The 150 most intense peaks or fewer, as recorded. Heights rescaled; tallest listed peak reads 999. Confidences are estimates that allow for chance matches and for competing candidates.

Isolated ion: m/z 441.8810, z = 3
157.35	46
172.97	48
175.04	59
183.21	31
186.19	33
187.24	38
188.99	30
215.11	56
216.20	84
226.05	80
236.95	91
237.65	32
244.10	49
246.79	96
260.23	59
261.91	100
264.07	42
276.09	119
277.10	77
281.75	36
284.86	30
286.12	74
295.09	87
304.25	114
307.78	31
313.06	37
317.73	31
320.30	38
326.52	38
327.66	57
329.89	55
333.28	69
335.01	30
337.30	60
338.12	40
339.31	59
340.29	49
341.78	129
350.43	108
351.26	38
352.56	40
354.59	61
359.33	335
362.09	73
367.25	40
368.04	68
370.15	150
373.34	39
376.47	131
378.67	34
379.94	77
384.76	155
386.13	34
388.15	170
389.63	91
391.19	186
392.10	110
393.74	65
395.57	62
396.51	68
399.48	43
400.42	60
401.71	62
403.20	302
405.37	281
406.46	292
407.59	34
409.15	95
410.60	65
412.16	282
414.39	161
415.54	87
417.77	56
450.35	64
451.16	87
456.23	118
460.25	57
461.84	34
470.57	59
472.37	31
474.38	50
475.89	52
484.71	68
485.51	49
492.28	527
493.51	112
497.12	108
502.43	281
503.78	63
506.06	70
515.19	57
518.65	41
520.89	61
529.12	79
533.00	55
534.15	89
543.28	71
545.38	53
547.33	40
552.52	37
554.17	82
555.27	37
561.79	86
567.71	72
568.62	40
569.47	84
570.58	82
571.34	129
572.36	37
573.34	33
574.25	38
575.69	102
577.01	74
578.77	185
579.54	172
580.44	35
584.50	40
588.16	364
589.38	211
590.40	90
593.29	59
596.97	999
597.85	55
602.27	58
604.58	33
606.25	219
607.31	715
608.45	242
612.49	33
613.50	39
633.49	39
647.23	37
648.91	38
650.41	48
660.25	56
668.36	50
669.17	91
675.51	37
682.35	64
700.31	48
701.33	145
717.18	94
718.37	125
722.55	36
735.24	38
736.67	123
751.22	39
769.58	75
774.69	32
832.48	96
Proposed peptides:
1. MKELSQDSTER - very high
Mods: none
Formula: C52H90N16O22S
Bonds covered: 6 of 10
Source protein: Spermine synthase (SMS, Q3SZA5)
Residues: 96-106
Organism: Bos taurus
Measured neutral mass: 1322.621 Da
Residues the ladder does not order: E3-Q6, E10-R11
Interpreted peaks: b2 at 260.23; y2 at 304.25; b6-H2O 2+ at 350.43; b6 2+ at 359.33; y3 at 405.37; y4 at 492.28; b5-H2O at 571.34; y10 2+ at 596.97; y5 at 607.31; y5 isotope at 608.45; y6-NH3 at 718.37; b7 at 832.48

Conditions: The sample was taken from Bos taurus. Recorded for this sample: material: brain cortex; health: healthy; treatment: aged (16-24 years). Cleavage enzyme: trypsin. The mass spectrometer used was LTQ Orbitrap, with CID as the fragmentation method. Fragment tolerance: 0.5 m/z.